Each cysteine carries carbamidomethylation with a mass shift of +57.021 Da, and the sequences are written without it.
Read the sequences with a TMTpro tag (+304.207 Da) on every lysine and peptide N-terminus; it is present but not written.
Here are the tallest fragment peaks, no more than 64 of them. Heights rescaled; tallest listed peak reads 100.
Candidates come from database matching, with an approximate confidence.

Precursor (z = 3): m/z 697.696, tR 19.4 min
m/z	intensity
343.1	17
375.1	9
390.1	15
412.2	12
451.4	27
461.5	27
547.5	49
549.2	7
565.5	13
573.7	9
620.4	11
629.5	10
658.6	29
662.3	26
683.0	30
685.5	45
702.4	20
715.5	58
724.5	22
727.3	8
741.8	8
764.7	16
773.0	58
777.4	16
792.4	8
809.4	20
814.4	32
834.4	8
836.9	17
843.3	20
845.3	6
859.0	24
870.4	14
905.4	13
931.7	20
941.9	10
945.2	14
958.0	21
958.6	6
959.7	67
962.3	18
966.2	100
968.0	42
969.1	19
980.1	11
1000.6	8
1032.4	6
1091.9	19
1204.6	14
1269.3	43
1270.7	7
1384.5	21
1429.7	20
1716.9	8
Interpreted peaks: y3 +AER 375.1; y5 +TA 547.5; y6 +D 662.3; y7 +D 777.4; y8 +G 834.4; y9 +Q 962.3; y11 +LE 1204.6; b1 +R 461.5; b3 +LQ 702.4; b6 +GQL 1000.6; b7++ +E 565.5; b8++ +Q 629.5; b10 +GD 1429.7; b10++ 715.5; b11++ +D 773.0; b13 +TA 1716.9; b13++ 859.0; b3-NH3 685.5; b8-H2O++ 620.4; b12-H2O++ 814.4
Best hit: RLQGQLEQGDDTAAER
Confidence in the match: 0.99
PTMs: only the fixed ones
Calculated monoisotopic mass: 2090.0677 Da
Explained intensity: 40%
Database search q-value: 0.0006
Protein match: ATP-binding cassette sub-family F member 1 (ABCF1, Q8NE71)
Order taken from the database: L2-Q3, G4-Q5, T12-A13, A14-R16

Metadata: Taxonomy: Homo sapiens. Proteome integral solubility alteration (PISA) thermal stability assays were used to find proteins whose thermostability changes with calcium, across human cell lysate, yeast lysate and mouse mitochondria. In these runs, HEK293T lysates treated with EGTA, calcium, magnesium or calcium plus magnesium were heated over a 42-62 °C gradient, and the soluble fractions were TMTpro-multiplexed and fractionated. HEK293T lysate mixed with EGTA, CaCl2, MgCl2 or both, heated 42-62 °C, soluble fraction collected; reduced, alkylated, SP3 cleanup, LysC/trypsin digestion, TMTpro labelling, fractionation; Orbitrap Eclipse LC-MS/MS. Sample conditions: strain: HEK293T; material: cell lysate, soluble fraction after heating; treatment: thermal gradient 42-62 °C (PISA); fraction: 3. Digest: trypsin. Acquisition details: instrument Orbitrap Eclipse, fragmentation CID. Expect fragment mass errors of up to 0.5 m/z.